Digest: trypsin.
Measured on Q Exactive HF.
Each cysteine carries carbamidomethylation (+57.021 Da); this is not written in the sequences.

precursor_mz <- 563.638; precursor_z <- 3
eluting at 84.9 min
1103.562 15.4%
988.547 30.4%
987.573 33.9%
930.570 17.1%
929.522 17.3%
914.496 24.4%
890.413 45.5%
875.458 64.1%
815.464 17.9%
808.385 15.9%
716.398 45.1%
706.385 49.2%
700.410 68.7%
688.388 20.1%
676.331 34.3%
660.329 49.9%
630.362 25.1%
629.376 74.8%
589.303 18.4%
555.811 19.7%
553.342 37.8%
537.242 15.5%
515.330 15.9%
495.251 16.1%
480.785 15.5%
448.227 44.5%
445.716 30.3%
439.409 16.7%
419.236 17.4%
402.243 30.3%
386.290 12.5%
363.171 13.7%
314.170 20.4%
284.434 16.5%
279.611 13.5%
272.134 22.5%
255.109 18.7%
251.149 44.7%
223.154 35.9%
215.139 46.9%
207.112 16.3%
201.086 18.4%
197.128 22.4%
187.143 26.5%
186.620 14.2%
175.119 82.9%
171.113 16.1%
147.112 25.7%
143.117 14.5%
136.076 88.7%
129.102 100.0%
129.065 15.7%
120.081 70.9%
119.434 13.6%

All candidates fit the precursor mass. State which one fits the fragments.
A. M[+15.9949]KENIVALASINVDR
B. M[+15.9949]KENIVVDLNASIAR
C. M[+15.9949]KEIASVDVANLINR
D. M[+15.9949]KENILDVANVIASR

C. The number of matched b and y ions is 1 for A, 1 for B, 11 for C and 1 for D.

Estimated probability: 0.99
Annotation: 175.119 = y(1) | 402.243 = y(3) | 515.330 = y(4) | 629.376 = y(5) | 700.410 = y(6) | 914.496 = y(8) | 589.303 = b(5) | 676.331 = b(6) | 890.413 = b(8) | 445.716 = b(8)^2+ | 495.251 = b(9)^2+ | 272.134 = y(2)-17 | 314.170 = int(EIA)